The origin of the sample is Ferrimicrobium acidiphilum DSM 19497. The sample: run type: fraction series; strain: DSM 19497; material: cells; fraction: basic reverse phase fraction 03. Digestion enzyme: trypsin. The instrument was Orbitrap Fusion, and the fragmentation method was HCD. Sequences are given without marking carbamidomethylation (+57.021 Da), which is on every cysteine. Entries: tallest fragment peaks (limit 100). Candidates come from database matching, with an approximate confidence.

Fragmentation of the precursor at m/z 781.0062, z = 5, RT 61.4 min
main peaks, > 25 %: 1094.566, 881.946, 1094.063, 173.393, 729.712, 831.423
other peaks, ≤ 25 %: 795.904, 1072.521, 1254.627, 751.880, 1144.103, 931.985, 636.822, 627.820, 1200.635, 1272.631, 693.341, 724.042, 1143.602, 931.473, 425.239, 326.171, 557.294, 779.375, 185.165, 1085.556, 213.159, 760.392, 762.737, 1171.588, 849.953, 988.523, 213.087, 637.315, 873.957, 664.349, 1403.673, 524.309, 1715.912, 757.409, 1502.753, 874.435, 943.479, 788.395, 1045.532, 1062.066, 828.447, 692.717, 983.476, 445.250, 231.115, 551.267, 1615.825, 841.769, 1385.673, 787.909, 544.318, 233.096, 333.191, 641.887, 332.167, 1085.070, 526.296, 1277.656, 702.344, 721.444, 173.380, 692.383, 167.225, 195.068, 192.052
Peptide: TGIN(+0.98)GLSIADEVTMVIVPDLVTAATRPDGTIDLAM(+15.99)WK (85%); alternatively anything else (15%)
Modified residues: deamidation on N4 and oxidation on M35
Formula: C171H282N42O57S2
Error: +1.2 ppm
Matched intensity: 71%
Protein: Phage tail sheath protein (FEAC_28460, A0A0D8FR14)
Residues: 232-268
Measured neutral mass: 3899.995 Da
Assigned peaks:
  1094.566 y20 2+ isotope
  881.946 y16 2+
  1094.063 y20 2+
  729.712 y20 3+
  831.423 y15 2+
  795.904 y14 2+
  1072.521 b11
  1254.627 b13-H2O
  751.880 y13-NH3 2+
  1144.103 y21 2+ isotope
  1272.631 b13
  1143.602 y21 2+
  931.473 y17 2+
  425.239 int IVPD
  326.171 int PDL
  557.294 b6
  779.375 y6
  185.165 int VI-CO
  1085.556 y20-NH3 2+
  213.159 int VI
  760.392 y13 2+
  762.737 y21 3+
  1171.588 b12
  213.087 int PD
  664.349 y5
  1403.673 b14
  757.409 b8
  1502.753 b15
  943.479 b10
  1045.532 y19 2+
  1062.066 y20-CH4SO 2+
  828.447 b9
  445.250 int TMVI
  231.115 int MV
  551.267 y4
  1615.825 b16
  1385.673 b14-H2O
  233.096 int TM
  333.191 y2
  332.167 int VTM
  1085.070 y20-H2O 2+